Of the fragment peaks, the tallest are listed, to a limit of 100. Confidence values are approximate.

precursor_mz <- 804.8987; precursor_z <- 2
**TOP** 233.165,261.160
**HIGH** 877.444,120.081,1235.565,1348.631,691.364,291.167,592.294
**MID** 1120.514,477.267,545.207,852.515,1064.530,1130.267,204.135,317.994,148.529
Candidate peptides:
- LFIDNEWVDSVSGK - confident
Theoretical neutral mass: 1607.7831 Da
Precursor error: -0.2 ppm
Share of listed intensity explained: 85%
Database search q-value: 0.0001
Order not fixed by the main ion series: L1-F2, D4-E6, S10-V11, G13-K14
Fragment annotation: 204.135 -> y2, 291.167 -> y3, 477.267 -> y5, 592.294 -> y6, 691.364 -> y7, 877.444 -> y8, 1235.565 -> y11, 1348.631 -> y12, 261.160 -> b2, 233.165 -> a2, 120.081 -> immonium F

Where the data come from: Organisms in this study: Spodoptera frugiperda and Trichoplusia ni. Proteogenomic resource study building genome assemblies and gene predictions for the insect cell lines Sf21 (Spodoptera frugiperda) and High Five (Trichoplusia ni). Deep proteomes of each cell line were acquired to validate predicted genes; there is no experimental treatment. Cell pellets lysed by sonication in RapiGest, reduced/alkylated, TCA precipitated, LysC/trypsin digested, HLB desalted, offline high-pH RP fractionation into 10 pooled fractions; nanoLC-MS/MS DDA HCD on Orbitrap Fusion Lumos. Sample details: strain: High Five; material: cells; extract: tryptic peptides, high pH reversed-phase prefractionated; method: MaxQuant Andromeda peak list, HCD FTMS. Proteins were subjected to digestion with trypsin. Peaks come from MaxQuant's processed lists, in which most multiply charged fragments are given as 1+.